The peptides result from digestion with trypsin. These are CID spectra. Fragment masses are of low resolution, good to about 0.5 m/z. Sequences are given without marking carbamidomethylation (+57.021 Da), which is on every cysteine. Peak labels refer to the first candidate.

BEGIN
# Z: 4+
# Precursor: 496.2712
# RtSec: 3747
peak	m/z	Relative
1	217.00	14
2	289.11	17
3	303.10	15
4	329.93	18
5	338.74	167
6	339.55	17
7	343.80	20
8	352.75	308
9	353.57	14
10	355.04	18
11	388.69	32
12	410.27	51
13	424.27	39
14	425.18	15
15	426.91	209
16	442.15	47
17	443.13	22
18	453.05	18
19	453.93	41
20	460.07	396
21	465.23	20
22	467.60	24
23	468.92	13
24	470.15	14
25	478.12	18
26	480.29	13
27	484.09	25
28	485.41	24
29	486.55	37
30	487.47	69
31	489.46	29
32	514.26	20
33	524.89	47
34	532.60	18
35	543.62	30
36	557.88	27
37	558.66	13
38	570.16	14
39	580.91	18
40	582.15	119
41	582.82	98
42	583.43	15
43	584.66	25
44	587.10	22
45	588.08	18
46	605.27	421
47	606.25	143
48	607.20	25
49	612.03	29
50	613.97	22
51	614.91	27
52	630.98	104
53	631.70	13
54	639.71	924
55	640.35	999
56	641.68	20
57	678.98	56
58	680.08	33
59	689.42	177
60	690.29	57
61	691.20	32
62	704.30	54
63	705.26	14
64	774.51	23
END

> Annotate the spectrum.
y9++ at 524.89 | y10++ at 582.15 | y11++ at 639.71 | y11+++ at 426.91 | y12++ at 689.42 | b4+ at 442.15 | b5+ at 605.27 | b6+ at 704.30 | b6++ at 352.75 | b8++ at 467.60 | y11-H2O++ at 630.98 | b4-H2O+ at 424.27 | y8++ or y12+++ at 460.07 | b4-H2O+ iso1 at 425.18 | b5+ iso1 at 606.25 | b6+ iso1 at 705.26

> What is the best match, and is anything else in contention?
KLLSYVDDEAFIRDVAK [confident, 99%]

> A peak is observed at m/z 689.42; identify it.
That peak, m/z 689.42, is y12++: the last 12 residues (VDDEAFIRDVAK), charge 2+.

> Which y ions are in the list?
y9, y10, y11 and y12.